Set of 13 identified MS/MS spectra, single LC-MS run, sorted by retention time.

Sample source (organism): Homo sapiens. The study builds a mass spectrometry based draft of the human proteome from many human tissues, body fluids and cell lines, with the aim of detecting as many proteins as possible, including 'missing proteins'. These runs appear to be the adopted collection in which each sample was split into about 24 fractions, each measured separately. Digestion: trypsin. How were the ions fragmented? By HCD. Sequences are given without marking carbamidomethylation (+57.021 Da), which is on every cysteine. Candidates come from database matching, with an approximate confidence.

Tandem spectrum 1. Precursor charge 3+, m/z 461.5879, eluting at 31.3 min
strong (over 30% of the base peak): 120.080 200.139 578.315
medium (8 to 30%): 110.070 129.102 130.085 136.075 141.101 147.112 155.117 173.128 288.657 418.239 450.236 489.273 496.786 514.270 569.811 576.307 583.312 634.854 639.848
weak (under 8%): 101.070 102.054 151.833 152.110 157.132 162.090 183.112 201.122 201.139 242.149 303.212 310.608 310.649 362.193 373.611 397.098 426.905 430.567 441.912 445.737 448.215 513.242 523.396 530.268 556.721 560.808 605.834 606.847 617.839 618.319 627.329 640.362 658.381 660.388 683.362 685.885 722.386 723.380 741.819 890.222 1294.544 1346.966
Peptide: NIYRLFSADRK
Chance of being right: 0.99
Not ruled out: none
Labelled peaks:
147.112	y(1)
303.212	y(2)
152.110	y(2)++
418.239	y(3)
489.273	y(4)
576.307	y(5)
288.657	y(5)++
723.380	y(6)
362.193	y(6)++
496.786	y(8)++
578.315	y(9)++
634.854	y(10)++
660.388	b(5)
129.102	y(1)-H2O
130.085	y(1)-NH3
530.268	b(4)-NH3
200.139	a(2)
120.080	imm. F
136.075	imm. Y

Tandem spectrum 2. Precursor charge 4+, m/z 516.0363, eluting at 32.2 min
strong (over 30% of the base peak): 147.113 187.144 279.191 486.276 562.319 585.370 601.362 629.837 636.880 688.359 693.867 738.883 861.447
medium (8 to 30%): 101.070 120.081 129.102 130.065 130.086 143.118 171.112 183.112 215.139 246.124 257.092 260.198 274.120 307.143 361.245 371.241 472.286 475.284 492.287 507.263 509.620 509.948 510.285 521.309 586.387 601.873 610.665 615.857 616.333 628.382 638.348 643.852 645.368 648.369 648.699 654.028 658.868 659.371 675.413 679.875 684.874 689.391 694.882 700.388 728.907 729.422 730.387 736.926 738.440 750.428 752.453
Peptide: TLRTLTSERAEQLSNTLK
Chance of being right: 0.99
Not ruled out: none
Labelled peaks:
147.113	y(1)
260.198	y(2)
361.245	y(3)
475.284	y(4)
562.319	y(5)
675.413	y(6)
688.359	y(12)++
738.883	y(13)++
616.333	y(16)+++
654.028	y(17)+++
215.139	b(2)
371.241	b(3)
472.286	b(4)
585.370	b(5)
629.837	b(11)++
693.867	b(12)++
129.102	y(1)-H2O
130.086	y(1)-NH3
684.874	b(12)-H2O++
187.144	a(2)
101.070	imm. Q

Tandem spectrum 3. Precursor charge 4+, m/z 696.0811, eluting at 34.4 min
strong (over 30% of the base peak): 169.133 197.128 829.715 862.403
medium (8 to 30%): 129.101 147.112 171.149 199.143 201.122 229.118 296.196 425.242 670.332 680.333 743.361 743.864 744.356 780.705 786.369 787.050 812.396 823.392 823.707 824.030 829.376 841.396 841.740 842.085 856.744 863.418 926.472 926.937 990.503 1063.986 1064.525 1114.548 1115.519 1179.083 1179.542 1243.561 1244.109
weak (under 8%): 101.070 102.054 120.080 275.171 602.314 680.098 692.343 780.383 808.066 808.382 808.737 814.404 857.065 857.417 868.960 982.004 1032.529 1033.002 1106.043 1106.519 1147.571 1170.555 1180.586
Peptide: PVVEETM[Oxidation]QDIHFHYGRFQEFQK
Chance of being right: 0.99
Not ruled out: none
Labelled peaks:
147.112	y(1)
275.171	y(2)
670.332	y(10)++
743.864	y(11)++
812.396	y(12)++
1063.986	y(16)++
743.361	y(17)+++
786.369	y(18)+++
1243.561	y(19)++
829.376	y(19)+++
862.403	y(20)+++
197.128	b(2)
296.196	b(3)
425.242	b(4)
744.356	b(18)+++
129.101	y(1)-H2O
169.133	a(2)
171.149	internal VV-CO
199.143	internal VV
201.122	internal VE-CO
229.118	internal VE
101.070	imm. Q
102.054	imm. E
120.080	imm. F
829.715	y(19)+++ iso1

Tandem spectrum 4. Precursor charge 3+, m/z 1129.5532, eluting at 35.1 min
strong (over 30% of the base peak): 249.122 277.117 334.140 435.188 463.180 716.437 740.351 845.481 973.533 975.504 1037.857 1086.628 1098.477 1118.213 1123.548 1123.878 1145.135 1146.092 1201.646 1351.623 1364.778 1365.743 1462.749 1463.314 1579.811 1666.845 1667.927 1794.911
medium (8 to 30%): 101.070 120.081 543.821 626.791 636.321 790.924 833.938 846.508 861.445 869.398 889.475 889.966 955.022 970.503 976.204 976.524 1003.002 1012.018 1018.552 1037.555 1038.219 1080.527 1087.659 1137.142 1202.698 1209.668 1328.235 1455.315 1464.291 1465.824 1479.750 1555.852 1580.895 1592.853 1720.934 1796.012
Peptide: FEGEPATHTQPGVQLQSNTYDLQESNVRLK
Chance of being right: 0.99
Not ruled out: none
Labelled peaks:
716.437	y(6)
845.481	y(7)
973.533	y(8)
1086.628	y(9)
543.821	y(9)++
1201.646	y(10)
1579.811	y(13)
1666.845	y(14)
833.938	y(14)++
1794.911	y(15)
1462.749	y(26)++
277.117	b(2)
334.140	b(3)
463.180	b(4)
435.188	b(8)++
1098.477	b(10)
626.791	b(12)++
1351.623	b(13)
740.351	b(14)++
249.122	a(2)
1123.548	precursor-H2O+++
1123.878	precursor-NH3+++
101.070	imm. Q
120.081	imm. F

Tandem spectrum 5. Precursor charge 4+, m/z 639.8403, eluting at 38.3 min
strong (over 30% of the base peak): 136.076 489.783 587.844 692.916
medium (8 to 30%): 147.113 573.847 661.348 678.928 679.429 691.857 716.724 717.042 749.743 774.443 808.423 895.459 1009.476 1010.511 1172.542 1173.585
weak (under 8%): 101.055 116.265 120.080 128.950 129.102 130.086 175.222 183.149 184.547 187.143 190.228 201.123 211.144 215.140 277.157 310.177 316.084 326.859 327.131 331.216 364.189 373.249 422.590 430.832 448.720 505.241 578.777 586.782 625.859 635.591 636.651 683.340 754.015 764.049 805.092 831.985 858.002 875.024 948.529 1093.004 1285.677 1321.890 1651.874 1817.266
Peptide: RNPNGIRVAPVPLYNSFHDVYK
Chance of being right: 0.90
Not ruled out: none
Labelled peaks:
147.113	y(1)
310.177	y(2)
1009.476	y(8)
505.241	y(8)++
1172.542	y(9)
586.782	y(9)++
489.783	b(9)++
326.859	b(9)+++
587.844	b(11)++
692.916	b(13)++
774.443	b(14)++
948.529	b(17)++
749.743	b(20)+++
129.102	y(1)-H2O
130.086	y(1)-NH3
683.340	y(11)-NH3++
635.591	precursor-NH3++++
183.149	internal PL-CO
211.144	internal PL
277.157	internal LY
120.080	imm. F
136.076	imm. Y

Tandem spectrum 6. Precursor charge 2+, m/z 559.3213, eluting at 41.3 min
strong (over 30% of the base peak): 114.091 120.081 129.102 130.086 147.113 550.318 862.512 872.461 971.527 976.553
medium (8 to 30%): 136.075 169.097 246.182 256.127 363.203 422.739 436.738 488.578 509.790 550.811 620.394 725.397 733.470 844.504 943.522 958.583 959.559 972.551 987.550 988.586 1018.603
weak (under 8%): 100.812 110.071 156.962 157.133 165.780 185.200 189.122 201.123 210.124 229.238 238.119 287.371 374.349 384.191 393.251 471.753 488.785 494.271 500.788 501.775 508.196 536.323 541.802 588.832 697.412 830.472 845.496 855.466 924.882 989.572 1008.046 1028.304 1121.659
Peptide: [Acetyl]-VNELRAFVK
Chance of being right: 0.99
Not ruled out: none
Labelled peaks:
147.113	y(1)
246.182	y(2)
393.251	y(3)
620.394	y(5)
733.470	y(6)
862.512	y(7)
976.553	y(8)
488.785	y(8)++
256.127	b(2)
725.397	b(6)
363.203	b(6)++
872.461	b(7)
436.738	b(7)++
971.527	b(8)
129.102	y(1)-H2O
130.086	y(1)-NH3
844.504	y(7)-H2O
845.496	y(7)-NH3
238.119	b(2)-H2O
114.091	a(1)
550.318	precursor-H2O++
550.811	precursor-NH3++
120.081	imm. F

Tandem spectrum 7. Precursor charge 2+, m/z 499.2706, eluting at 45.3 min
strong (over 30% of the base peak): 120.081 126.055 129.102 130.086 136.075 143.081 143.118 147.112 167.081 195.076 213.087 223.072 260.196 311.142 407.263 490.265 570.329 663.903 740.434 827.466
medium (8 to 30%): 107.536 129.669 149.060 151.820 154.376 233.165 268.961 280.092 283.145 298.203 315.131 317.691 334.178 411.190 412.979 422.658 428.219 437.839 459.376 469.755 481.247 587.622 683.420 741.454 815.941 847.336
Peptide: [Acetyl]-QSGLYFIK
Chance of being right: 0.99
Not ruled out: none
Labelled peaks:
147.112	y(1)
260.196	y(2)
407.263	y(3)
570.329	y(4)
683.420	y(5)
740.434	y(6)
827.466	y(7)
315.131	b(3)
428.219	b(4)
129.102	y(1)-H2O
130.086	y(1)-NH3
411.190	b(4)-NH3
143.081	a(1)
490.265	precursor-H2O++
283.145	internal YF-CO
311.142	internal YF
334.178	internal GLY
481.247	internal GLYF
120.081	imm. F
136.075	imm. Y

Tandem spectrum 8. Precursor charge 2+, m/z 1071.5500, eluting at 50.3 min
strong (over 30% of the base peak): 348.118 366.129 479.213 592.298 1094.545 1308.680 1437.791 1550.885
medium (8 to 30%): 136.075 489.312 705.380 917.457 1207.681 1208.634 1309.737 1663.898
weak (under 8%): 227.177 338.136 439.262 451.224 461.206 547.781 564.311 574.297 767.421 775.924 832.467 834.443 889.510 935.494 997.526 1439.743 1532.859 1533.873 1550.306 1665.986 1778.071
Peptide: DSYLILETLPTEYDSRVK
Chance of being right: 0.90
Not ruled out: none
Labelled peaks:
489.312	y(4)
1094.545	y(9)
547.781	y(9)++
1308.680	y(11)
1663.898	y(14)
366.129	b(3)
479.213	b(4)
592.298	b(5)
705.380	b(6)
348.118	b(3)-H2O
461.206	b(4)-H2O
917.457	b(8)-H2O
338.136	a(3)
227.177	internal LI
136.075	imm. Y

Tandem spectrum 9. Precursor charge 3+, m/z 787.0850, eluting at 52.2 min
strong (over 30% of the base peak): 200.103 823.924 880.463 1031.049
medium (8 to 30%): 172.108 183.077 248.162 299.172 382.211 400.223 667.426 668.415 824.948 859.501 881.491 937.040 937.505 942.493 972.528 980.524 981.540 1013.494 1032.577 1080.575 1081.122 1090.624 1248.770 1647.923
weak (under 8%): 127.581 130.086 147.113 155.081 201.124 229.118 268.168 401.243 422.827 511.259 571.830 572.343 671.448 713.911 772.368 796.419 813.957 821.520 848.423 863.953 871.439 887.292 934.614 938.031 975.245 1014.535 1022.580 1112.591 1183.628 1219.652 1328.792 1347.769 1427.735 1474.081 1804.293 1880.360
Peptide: AQVTSLLGELQESQSRLEAATK
Chance of being right: 0.90
Not ruled out: none
Labelled peaks:
147.113	y(1)
248.162	y(2)
823.924	y(15)++
880.463	y(16)++
980.524	y(18)++
1031.049	y(19)++
1080.575	y(20)++
200.103	b(2)
299.172	b(3)
400.223	b(4)
130.086	y(1)-NH3
183.077	b(2)-NH3
382.211	b(4)-H2O
172.108	a(2)
201.124	internal VT
401.243	internal VTSL

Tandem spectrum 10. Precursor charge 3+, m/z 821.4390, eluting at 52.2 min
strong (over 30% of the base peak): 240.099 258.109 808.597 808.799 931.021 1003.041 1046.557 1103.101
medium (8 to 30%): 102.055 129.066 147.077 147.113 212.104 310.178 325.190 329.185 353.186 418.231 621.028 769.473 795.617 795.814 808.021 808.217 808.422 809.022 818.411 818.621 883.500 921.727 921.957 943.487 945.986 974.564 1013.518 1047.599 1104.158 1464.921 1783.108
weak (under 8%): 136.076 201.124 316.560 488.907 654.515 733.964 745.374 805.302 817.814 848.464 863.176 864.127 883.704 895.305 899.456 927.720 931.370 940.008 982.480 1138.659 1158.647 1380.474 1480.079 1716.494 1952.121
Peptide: EQLSGSPWILLRENEVSTLYK
Chance of being right: 0.90
Not ruled out: none
Labelled peaks:
147.113	y(1)
310.178	y(2)
931.021	y(15)++
1003.041	y(17)++
1046.557	y(18)++
1103.101	y(19)++
258.109	b(2)
147.077	y(2)-NH3++
240.099	b(2)-H2O
353.186	b(3)-H2O
102.055	a(1)
201.124	internal LS
329.185	internal QLS
136.076	imm. Y

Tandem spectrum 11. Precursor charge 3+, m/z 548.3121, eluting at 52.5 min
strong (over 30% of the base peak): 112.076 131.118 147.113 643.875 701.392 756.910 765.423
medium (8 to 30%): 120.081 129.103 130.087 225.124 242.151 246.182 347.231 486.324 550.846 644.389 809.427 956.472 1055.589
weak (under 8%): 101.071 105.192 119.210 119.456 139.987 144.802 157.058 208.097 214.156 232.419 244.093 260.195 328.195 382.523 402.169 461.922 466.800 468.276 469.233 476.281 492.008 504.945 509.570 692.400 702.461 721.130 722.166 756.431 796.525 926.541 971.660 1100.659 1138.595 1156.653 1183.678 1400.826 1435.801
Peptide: LQDWELRLLETVK
Chance of being right: 0.99
Not ruled out: none
Labelled peaks:
147.113	y(1)
246.182	y(2)
347.231	y(3)
486.324	y(8)++
1100.659	y(9)
550.846	y(9)++
643.875	y(10)++
701.392	y(11)++
765.423	y(12)++
242.151	b(2)
129.103	y(1)-H2O
130.087	y(1)-NH3
756.910	y(12)-NH3++
225.124	b(2)-NH3
214.156	a(2)
244.093	internal QD
101.071	imm. Q

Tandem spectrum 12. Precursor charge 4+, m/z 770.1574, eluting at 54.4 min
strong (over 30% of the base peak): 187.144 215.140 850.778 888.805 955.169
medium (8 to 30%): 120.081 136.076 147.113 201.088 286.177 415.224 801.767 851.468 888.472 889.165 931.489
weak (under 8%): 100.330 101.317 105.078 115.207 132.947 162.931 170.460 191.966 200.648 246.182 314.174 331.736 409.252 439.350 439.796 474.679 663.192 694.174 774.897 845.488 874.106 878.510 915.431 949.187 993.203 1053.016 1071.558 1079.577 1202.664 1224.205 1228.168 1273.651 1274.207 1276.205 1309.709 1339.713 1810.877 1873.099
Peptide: TIAEIFGNPNYLRLRTYLSEGPYYVK
Chance of being right: 0.90
Not ruled out: none
Labelled peaks:
147.113	y(1)
246.182	y(2)
409.252	y(3)
801.767	y(20)+++
850.778	y(21)+++
888.472	y(22)+++
931.489	y(23)+++
955.169	y(24)+++
215.140	b(2)
286.177	b(3)
415.224	b(4)
187.144	a(2)
201.088	internal AE
314.174	internal IAE
120.081	imm. F
136.076	imm. Y
888.805	y(22)+++ iso1

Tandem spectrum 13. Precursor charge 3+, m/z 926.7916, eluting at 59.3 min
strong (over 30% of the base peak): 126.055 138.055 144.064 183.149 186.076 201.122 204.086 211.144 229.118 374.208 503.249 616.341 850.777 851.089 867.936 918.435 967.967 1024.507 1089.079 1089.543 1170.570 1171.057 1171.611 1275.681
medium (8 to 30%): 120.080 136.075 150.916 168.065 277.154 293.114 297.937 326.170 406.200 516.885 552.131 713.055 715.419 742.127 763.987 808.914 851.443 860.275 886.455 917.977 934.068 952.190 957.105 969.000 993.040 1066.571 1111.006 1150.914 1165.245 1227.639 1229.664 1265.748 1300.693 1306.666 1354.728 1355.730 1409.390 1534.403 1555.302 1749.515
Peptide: VEPLYELVTATDFAYSSTVRQNM[Oxidation]K
Chance of being right: 0.90
Not ruled out: none
Labelled peaks:
918.435	y(16)++
967.967	y(17)++
1024.507	y(18)++
1170.570	y(20)++
229.118	b(2)
326.170	b(3)
201.122	a(2)
374.208	internal PLY
406.200	internal LYE
503.249	internal EPLY
120.080	imm. F
136.075	imm. Y